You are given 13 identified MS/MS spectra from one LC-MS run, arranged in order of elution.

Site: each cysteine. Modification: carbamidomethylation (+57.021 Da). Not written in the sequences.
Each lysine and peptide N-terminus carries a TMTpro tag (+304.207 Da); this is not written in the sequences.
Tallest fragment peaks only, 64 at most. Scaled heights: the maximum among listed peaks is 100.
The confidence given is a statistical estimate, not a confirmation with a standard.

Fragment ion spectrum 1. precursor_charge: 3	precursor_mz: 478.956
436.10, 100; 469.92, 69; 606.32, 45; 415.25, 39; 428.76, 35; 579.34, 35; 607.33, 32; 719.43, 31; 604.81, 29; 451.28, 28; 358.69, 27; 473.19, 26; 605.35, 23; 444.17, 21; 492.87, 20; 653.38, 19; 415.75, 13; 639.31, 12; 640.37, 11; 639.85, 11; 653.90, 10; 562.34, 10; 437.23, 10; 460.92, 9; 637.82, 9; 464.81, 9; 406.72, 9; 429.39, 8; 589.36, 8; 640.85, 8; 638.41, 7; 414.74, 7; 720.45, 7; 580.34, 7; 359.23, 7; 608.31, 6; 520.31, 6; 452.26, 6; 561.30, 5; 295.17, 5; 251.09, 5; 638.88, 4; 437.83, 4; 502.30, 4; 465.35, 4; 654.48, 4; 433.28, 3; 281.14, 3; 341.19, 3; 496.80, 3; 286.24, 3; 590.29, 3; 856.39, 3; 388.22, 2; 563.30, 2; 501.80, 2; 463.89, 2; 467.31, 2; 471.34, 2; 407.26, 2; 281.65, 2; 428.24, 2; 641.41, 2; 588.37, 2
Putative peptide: ATEIHQK
Estimated probability: 0.90
Next best: n/a
Matched intensity: 38%
Backbone bonds with an ion: 4 of 6
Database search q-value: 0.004
Annotated peaks: 358.69 y3 2+, 415.25 y4 2+, 428.76 b5 2+, 451.28 y1, 452.26 y1 isotope, 473.19 prec-H2O 3+, 492.87 b6 2+, 562.34 y2-NH3, 563.30 y2-NH3 isotope, 579.34 y2, 580.34 y2 isotope, 588.37 b3-H2O, 606.32 b3, 719.43 b4, 720.45 b4 isotope, 856.39 b5

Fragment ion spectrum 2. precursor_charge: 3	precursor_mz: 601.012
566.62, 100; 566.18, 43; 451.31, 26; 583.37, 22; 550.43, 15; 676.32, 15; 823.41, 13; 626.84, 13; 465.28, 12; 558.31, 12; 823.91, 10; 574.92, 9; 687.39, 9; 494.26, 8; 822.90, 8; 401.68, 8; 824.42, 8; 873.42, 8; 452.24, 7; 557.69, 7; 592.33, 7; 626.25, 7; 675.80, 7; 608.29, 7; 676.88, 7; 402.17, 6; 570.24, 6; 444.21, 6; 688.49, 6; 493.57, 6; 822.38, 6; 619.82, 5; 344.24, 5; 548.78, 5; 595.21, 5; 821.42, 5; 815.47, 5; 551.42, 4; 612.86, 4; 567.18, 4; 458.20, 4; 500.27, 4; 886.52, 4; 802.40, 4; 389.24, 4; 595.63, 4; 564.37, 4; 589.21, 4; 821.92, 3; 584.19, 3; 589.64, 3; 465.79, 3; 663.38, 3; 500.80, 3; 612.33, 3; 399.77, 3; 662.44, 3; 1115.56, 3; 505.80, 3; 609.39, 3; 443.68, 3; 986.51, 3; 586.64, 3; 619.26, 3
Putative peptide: STDGHIAQHVK
Estimated probability: 0.99
Next best: n/a
Matched intensity: 23%
Backbone bonds with an ion: 7 of 10
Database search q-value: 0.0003
Annotated peaks: 451.31 y1, 452.24 y1 isotope, 465.28 a2, 494.26 b7 2+, 500.27 y6 2+, 550.43 y2, 551.42 y2 isotope, 608.29 b3, 609.39 b3 isotope, 676.32 b10 2+, 687.39 y3, 802.40 b5, 815.47 y4, 886.52 y5, 986.51 b7

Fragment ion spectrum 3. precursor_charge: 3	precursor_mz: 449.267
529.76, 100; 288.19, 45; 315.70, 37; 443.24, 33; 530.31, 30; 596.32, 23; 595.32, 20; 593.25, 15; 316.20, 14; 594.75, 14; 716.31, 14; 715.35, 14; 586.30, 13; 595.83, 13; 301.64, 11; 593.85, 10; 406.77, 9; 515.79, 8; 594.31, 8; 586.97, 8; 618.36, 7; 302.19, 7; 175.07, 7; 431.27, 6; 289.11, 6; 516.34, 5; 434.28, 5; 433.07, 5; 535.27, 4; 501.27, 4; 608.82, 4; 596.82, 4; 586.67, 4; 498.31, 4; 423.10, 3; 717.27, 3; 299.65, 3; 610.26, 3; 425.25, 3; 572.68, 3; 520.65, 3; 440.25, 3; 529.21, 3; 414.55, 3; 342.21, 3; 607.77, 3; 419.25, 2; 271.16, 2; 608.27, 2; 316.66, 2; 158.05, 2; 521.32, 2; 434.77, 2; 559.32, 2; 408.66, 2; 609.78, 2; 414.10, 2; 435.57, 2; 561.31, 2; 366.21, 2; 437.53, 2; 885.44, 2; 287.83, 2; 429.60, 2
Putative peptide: RGPIGGSELR
Estimated probability: 0.99
Next best: n/a
Matched intensity: 32%
Backbone bonds with an ion: 5 of 9
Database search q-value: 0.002
Annotated peaks: 158.05 y1-NH3, 175.07 y1, 271.16 y2-NH3, 288.19 y2, 501.27 b2-NH3, 529.76 b8 2+, 561.31 y5, 586.30 b9 2+, 618.36 y6, 885.44 y9

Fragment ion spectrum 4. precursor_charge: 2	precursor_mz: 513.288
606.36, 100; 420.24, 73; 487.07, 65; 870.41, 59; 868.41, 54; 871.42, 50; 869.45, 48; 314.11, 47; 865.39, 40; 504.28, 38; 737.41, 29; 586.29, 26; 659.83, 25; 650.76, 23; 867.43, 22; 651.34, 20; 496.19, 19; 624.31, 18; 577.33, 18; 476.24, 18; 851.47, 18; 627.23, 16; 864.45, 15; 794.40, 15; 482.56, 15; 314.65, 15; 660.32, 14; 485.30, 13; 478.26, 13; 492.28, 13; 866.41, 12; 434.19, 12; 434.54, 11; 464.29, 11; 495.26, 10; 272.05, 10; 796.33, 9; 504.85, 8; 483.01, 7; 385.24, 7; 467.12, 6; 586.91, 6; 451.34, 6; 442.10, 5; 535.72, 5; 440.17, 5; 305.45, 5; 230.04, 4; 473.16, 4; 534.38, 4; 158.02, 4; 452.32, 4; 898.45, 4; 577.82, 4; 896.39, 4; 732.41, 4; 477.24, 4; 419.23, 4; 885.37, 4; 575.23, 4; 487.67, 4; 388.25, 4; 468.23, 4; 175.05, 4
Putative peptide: DGFLGGR
Estimated probability: 0.95
Next best: n/a
Matched intensity: 28%
Backbone bonds with an ion: 6 of 6
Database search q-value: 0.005
Annotated peaks: 158.02 y1-NH3, 175.05 y1, 272.05 y3-NH3, 385.24 y4-NH3, 420.24 b1, 477.24 b2, 504.28 prec-H2O 2+, 606.36 y6, 624.31 b3, 737.41 b4, 794.40 b5, 851.47 b6

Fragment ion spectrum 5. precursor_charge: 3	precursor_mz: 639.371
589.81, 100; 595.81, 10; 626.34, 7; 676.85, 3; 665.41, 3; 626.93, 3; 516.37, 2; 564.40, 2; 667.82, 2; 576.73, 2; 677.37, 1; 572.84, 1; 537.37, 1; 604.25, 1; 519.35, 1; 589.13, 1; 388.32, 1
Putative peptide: QYAAGELDVTKI
Estimated probability: 0.90
Next best: n/a
Matched intensity: 82%
Backbone bonds with an ion: 3 of 11
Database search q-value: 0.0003
Annotated peaks: 564.40 y2, 589.81 y8 2+, 626.34 b9 2+, 665.41 y3, 667.82 b10-H2O 2+, 676.85 b10 2+

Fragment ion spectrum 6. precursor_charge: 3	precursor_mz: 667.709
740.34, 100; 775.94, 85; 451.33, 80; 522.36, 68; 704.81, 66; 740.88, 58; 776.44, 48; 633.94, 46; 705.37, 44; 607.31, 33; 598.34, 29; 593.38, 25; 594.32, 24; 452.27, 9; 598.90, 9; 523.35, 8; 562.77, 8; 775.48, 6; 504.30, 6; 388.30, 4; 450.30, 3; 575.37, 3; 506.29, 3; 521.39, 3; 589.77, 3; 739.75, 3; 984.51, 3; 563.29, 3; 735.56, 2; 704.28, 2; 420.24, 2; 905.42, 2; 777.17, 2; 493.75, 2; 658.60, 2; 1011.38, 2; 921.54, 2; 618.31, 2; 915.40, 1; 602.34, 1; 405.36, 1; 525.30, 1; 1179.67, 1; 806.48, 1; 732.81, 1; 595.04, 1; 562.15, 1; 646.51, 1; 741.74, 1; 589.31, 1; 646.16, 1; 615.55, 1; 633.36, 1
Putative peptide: YDEAVELAAAAAAK
Estimated probability: 0.90
Next best: n/a
Matched intensity: 66%
Backbone bonds with an ion: 6 of 13
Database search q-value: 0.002
Annotated peaks: 451.33 y1, 452.27 y1 isotope, 504.30 y2-H2O, 522.36 y2, 523.35 y2 isotope, 562.77 b7 2+, 575.37 y3-H2O, 593.38 y3, 598.34 b8 2+, 633.94 b9 2+, 704.81 b11 2+, 735.56 y5, 740.34 b12 2+, 775.94 b13 2+

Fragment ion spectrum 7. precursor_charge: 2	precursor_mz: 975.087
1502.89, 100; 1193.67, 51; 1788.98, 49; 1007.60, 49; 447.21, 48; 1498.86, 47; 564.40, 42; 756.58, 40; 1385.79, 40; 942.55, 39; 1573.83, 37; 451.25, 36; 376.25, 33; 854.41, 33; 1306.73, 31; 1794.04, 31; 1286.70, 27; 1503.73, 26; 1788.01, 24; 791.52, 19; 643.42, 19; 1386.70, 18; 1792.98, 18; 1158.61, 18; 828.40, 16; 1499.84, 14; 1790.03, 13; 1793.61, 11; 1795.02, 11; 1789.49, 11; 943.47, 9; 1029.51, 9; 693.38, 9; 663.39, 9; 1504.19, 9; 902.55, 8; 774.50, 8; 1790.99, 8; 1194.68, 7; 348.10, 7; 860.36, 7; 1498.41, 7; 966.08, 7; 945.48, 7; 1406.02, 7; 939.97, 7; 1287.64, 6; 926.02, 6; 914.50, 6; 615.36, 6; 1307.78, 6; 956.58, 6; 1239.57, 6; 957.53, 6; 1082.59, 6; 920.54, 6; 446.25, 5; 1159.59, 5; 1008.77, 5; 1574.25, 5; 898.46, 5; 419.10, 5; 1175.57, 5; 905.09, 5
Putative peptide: AAPVLWSEQVLK
Estimated probability: 0.99
Next best: n/a
Matched intensity: 71%
Backbone bonds with an ion: 10 of 11
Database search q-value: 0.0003
Annotated peaks: 376.25 b1, 447.21 b2, 451.25 y1, 564.40 y2, 615.36 a4, 643.42 b4, 663.39 y3, 756.58 b5, 774.50 y4-NH3, 791.52 y4, 902.55 y5-H2O, 914.50 a6, 920.54 y5, 942.55 b6, 943.47 b6 isotope, 966.08 prec-H2O 2+, 1007.60 y6, 1008.77 y6 isotope, 1029.51 b7, 1158.61 b8, 1159.59 b8 isotope, 1175.57 y7-H2O, 1193.67 y7, 1194.68 y7 isotope, 1286.70 b9, 1287.64 b9 isotope, 1306.73 y8, 1307.78 y8 isotope, 1385.79 b10, 1386.70 b10 isotope, 1498.86 b11, 1499.84 b11 isotope, 1502.89 y10, 1503.73 y10 isotope, 1573.83 y11

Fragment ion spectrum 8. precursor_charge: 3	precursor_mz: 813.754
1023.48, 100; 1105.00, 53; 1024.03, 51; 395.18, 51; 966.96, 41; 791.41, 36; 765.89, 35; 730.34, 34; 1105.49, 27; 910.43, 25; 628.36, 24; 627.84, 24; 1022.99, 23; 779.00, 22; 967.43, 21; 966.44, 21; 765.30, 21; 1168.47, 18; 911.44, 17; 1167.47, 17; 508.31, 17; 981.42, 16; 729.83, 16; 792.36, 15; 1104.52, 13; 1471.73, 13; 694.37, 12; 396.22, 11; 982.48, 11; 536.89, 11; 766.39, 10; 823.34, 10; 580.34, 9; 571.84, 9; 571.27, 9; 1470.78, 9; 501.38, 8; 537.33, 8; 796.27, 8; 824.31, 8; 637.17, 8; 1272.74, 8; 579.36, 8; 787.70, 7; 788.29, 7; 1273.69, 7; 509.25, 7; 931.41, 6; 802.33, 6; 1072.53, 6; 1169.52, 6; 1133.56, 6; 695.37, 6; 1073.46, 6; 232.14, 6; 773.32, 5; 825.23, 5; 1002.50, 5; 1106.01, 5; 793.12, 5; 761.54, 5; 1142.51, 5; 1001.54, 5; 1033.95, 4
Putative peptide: ASAEGAPIASLWASEDAIYGR
Estimated probability: 0.99
Next best: n/a
Matched intensity: 61%
Backbone bonds with an ion: 14 of 20
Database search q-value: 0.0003
Annotated peaks: 232.14 y2, 395.18 y3, 396.22 y3 isotope, 501.38 b8 2+, 508.31 y4, 509.25 y4 isotope, 536.89 b9 2+, 571.27 b10-H2O 2+, 579.36 y5, 580.34 b10 2+, 627.84 b11-H2O 2+, 694.37 y6, 695.37 y6 isotope, 730.34 b12 2+, 765.89 b13 2+, 773.32 b6-H2O, 791.41 b6, 792.36 b6 isotope, 823.34 y7, 910.43 y8, 911.44 y8 isotope, 931.41 b16 2+, 966.96 b17 2+, 981.42 y9, 982.48 y9 isotope, 1001.54 b8, 1023.48 b18 2+, 1072.53 b9, 1105.00 b19 2+, 1133.56 b20 2+, 1167.47 y10, 1272.74 b11, 1273.69 b11 isotope

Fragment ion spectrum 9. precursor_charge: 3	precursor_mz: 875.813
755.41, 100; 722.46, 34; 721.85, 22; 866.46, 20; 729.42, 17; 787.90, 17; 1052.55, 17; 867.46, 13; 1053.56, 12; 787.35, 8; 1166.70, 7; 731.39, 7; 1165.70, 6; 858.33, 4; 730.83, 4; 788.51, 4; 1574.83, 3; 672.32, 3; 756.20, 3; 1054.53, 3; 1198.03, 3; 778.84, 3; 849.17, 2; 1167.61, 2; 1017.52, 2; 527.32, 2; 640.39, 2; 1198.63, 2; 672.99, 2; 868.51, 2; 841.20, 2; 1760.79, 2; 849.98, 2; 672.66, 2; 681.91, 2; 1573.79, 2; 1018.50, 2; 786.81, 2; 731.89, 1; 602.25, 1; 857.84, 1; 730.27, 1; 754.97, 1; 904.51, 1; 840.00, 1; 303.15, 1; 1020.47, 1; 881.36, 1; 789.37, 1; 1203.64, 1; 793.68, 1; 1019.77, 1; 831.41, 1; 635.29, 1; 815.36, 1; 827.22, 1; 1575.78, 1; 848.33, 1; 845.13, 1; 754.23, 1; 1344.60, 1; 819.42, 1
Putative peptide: EQGGLDLGEGTVLWPEPVLVGR
Estimated probability: 0.90
Next best: n/a
Matched intensity: 33%
Backbone bonds with an ion: 6 of 21
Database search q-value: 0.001
Annotated peaks: 640.39 y6, 672.32 b11-H2O 2+, 721.85 b12-H2O 2+, 730.83 b12 2+, 787.90 b13 2+, 866.46 y8, 867.46 y8 isotope, 1017.52 b7, 1018.50 b7 isotope, 1052.55 y9, 1053.56 y9 isotope, 1165.70 y10, 1198.03 b20 2+

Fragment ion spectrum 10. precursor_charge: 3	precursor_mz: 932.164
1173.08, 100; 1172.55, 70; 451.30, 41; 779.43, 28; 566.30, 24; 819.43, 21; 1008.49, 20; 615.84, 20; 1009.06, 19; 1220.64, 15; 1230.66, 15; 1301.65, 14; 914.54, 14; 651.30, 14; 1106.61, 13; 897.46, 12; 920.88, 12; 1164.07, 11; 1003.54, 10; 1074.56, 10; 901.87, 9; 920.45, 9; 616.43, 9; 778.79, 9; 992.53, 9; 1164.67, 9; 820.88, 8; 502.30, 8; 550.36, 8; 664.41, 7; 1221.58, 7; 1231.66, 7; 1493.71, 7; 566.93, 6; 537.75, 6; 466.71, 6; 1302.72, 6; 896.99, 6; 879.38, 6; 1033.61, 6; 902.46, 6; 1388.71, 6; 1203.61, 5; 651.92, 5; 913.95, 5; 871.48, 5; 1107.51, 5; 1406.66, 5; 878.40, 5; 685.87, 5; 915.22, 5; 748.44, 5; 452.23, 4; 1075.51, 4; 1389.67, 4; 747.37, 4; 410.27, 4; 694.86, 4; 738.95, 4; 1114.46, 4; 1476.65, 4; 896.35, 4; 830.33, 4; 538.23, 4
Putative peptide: GWEAAIAAGVASWNNNVDNVK
Estimated probability: 0.99
Next best: n/a
Matched intensity: 65%
Backbone bonds with an ion: 16 of 20
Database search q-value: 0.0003
Annotated peaks: 451.30 y1, 452.23 y1 isotope, 502.30 b7 2+, 550.36 y2, 566.30 b9 2+, 615.84 b10 2+, 651.30 b11 2+, 664.41 y3, 685.87 b12-H2O 2+, 747.37 y10 2+, 748.44 b4, 779.43 y4, 819.43 b5, 878.40 y5, 896.35 y14 2+, 901.87 b15 2+, 914.54 b6-H2O, 992.53 y6, 1003.54 b7, 1008.49 b17 2+, 1074.56 b8, 1075.51 b8 isotope, 1106.61 y7, 1107.51 y7 isotope, 1164.07 b20-H2O 2+ or b20-NH3 2+, 1173.08 b20 2+, 1203.61 y8-NH3, 1220.64 y8, 1221.58 y8 isotope, 1230.66 b10, 1231.66 b10 isotope, 1301.65 b11, 1302.72 b11 isotope, 1406.66 y9, 1493.71 y10

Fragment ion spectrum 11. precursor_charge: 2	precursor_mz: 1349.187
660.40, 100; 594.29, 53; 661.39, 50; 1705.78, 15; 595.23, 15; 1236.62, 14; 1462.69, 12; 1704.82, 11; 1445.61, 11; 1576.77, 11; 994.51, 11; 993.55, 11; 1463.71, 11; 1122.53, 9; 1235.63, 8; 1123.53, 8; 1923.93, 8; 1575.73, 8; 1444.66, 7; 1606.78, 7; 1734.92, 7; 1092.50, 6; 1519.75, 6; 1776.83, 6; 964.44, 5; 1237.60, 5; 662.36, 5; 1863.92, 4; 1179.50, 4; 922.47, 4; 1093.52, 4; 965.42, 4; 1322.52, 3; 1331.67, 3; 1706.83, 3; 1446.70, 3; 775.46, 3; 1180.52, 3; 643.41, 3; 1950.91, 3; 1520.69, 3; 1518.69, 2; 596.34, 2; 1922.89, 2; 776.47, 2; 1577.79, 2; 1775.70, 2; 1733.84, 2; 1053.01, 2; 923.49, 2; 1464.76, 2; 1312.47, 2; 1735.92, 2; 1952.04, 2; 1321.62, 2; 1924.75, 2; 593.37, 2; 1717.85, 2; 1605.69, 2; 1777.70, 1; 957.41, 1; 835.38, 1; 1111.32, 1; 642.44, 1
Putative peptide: SSDPGSEQSGLLLEAFDPQLFR
Estimated probability: 0.99
Next best: n/a
Matched intensity: 75%
Backbone bonds with an ion: 12 of 21
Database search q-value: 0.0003
Annotated peaks: 594.29 b3, 595.23 b3 isotope, 643.41 y5-NH3, 660.40 y5, 661.39 y5 isotope, 775.46 y6, 835.38 b6, 922.47 y7, 923.49 y7 isotope, 964.44 b7, 965.42 b7 isotope, 993.55 y8, 1092.50 b8, 1093.52 b8 isotope, 1122.53 y9, 1179.50 b9, 1180.52 b9 isotope, 1235.63 y10, 1236.62 b10, 1237.60 b10 isotope, 1445.61 b12-NH3, 1446.70 b12-NH3 isotope, 1462.69 b12, 1463.71 b12 isotope, 1518.69 y13, 1575.73 b13, 1704.82 b14, 1705.78 b14 isotope, 1733.84 y15, 1922.89 b16

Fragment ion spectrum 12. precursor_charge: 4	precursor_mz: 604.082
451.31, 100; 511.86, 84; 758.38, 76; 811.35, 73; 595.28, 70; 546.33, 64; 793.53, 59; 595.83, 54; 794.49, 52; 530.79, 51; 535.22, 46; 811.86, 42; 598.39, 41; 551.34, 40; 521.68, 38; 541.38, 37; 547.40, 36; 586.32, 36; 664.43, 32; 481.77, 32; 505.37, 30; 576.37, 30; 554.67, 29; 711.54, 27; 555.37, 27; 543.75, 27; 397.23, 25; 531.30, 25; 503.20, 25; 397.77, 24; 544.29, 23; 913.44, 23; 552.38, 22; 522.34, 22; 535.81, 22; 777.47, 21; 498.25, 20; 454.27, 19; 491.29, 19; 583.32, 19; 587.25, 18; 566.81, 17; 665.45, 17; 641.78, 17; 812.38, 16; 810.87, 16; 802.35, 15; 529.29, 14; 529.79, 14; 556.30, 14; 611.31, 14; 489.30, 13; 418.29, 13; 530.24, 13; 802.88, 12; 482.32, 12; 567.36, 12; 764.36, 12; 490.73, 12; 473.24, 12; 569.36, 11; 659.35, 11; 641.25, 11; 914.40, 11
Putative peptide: FVIEPLEPGFGYTLGNSLR
Estimated probability: 0.90
Next best: n/a
Matched intensity: 19%
Backbone bonds with an ion: 7 of 18
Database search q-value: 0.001
Annotated peaks: 489.30 y4, 490.73 y9 2+, 529.29 y5-NH3, 546.33 y5, 551.34 b2, 641.25 y12 2+ or y6-H2O, 659.35 y6, 664.43 b3, 665.45 b3 isotope, 793.53 b4, 811.35 y15 2+

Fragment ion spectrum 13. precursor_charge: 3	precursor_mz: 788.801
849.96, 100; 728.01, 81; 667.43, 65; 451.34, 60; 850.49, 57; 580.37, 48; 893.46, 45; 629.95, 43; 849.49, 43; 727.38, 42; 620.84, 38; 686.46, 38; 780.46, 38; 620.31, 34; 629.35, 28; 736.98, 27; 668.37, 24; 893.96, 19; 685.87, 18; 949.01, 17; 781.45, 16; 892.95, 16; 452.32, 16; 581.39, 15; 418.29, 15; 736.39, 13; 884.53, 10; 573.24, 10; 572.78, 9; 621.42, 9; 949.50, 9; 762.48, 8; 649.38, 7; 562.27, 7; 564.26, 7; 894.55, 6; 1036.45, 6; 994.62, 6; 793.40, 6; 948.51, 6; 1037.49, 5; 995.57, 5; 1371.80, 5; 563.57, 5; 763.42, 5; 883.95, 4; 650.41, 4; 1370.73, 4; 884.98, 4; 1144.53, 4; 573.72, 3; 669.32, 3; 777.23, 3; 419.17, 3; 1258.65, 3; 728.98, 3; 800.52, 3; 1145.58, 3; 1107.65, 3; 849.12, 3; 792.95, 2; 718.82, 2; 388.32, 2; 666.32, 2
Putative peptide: IPADVQDTLITILSEK
Estimated probability: 0.99
Next best: n/a
Matched intensity: 54%
Backbone bonds with an ion: 10 of 15
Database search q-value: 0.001
Annotated peaks: 418.29 b1, 419.17 b1 isotope, 451.34 y1, 452.32 y1 isotope, 562.27 y2-H2O, 573.24 b8 2+, 580.37 y2, 581.39 y2 isotope, 620.31 b9-H2O 2+, 629.35 b9 2+, 649.38 y3-H2O, 667.43 y3, 668.37 y3 isotope, 685.87 b10 2+, 727.38 b11-H2O 2+, 736.39 b11 2+, 762.48 y4-H2O, 780.46 y4, 781.45 y4 isotope, 792.95 b12 2+, 800.52 b5, 849.96 b13 2+, 892.95 b14 2+, 948.51 b15-H2O 2+, 994.62 y6, 995.57 y6 isotope, 1107.65 y7, 1144.53 b8, 1145.58 b8 isotope, 1370.73 b10

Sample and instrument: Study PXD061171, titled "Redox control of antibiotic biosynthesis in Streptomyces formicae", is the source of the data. The biological source of the sample is Streptomyces formicae. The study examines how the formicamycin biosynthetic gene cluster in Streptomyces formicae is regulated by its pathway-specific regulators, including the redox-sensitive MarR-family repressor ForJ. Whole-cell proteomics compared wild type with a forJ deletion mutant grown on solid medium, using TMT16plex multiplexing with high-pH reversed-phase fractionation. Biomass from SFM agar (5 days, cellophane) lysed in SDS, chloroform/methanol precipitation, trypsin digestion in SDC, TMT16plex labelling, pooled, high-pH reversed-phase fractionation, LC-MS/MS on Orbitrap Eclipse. Conditions of this sample: material: whole-cell biomass; medium: SFM agar; time: 5 days growth. Protease for the digest: trypsin. Peptides were fragmented with CID and the spectra were recorded on Orbitrap Eclipse. Fragments were measured at unit resolution, so match them within 0.5 m/z.